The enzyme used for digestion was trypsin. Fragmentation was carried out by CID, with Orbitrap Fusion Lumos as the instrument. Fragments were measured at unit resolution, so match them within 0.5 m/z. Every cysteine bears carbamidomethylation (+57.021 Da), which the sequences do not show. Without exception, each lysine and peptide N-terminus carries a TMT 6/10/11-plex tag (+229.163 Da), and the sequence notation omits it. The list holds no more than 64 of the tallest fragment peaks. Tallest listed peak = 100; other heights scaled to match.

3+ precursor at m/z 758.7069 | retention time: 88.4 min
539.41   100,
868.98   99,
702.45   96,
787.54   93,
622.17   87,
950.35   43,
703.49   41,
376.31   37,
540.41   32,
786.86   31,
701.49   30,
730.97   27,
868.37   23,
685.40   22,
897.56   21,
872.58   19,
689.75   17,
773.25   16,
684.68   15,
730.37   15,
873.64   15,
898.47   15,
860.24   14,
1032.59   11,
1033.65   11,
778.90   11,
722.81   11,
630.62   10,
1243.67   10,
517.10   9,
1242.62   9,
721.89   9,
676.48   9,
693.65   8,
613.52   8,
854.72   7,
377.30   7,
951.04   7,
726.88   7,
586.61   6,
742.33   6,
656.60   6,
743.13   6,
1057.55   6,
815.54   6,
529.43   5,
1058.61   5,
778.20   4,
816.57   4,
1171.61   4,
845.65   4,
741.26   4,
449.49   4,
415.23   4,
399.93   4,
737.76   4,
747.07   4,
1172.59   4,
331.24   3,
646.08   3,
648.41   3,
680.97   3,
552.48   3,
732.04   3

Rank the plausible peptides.
NANGDPVCNACGLYYK (0.99)

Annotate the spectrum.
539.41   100 [y2],
868.98   99 [unassigned],
702.45   96 [y3],
787.54   93 [y11 2+],
622.17   87 [b10 2+],
950.35   43 [b15 2+],
703.49   41 [y3 isotope],
376.31   37 [y1],
540.41   32 [y2 isotope],
786.86   31 [b13 2+],
701.49   30 [b5],
730.97   27 [unassigned],
868.37   23 [b14 2+],
685.40   22 [y3-NH3],
897.56   21 [b7],
872.58   19 [y5],
689.75   17 [y9 2+],
773.25   16 [unassigned],
684.68   15 [unassigned],
730.37   15 [b12 2+],
873.64   15 [unassigned],
898.47   15 [b7 isotope],
860.24   14 [unassigned],
1032.59   11 [y6],
1033.65   11 [unassigned],
778.90   11 [unassigned],
722.81   11 [unassigned],
630.62   10 [unassigned],
1243.67   10 [unassigned],
517.10   9 [y6 2+],
1242.62   9 [b10],
721.89   9 [unassigned],
676.48   9 [unassigned],
693.65   8 [unassigned],
613.52   8 [unassigned],
854.72   7 [unassigned],
377.30   7 [y1 isotope],
951.04   7 [unassigned],
726.88   7 [unassigned],
586.61   6 [unassigned],
742.33   6 [unassigned],
656.60   6 [unassigned],
743.13   6 [unassigned],
1057.55   6 [b8],
815.54   6 [y4],
529.43   5 [unassigned],
1058.61   5 [unassigned],
778.20   4 [unassigned],
816.57   4 [unassigned],
1171.61   4 [b9],
845.65   4 [unassigned],
741.26   4 [unassigned],
449.49   4 [unassigned],
415.23   4 [b2],
399.93   4 [unassigned],
737.76   4 [unassigned],
747.07   4 [unassigned],
1172.59   4 [b9 isotope],
331.24   3 [unassigned],
646.08   3 [unassigned],
648.41   3 [unassigned],
680.97   3 [unassigned],
552.48   3 [y7 2+],
732.04   3 [unassigned]

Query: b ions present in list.
b2, b5, b7, b8, b9, b10, b12, b13, b14 and b15.

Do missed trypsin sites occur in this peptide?
There are none.

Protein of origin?
Endothelial transcription factor GATA-2 (GATA2, P23769), residues 363 to 378; it is shared, with other genes numbering 1.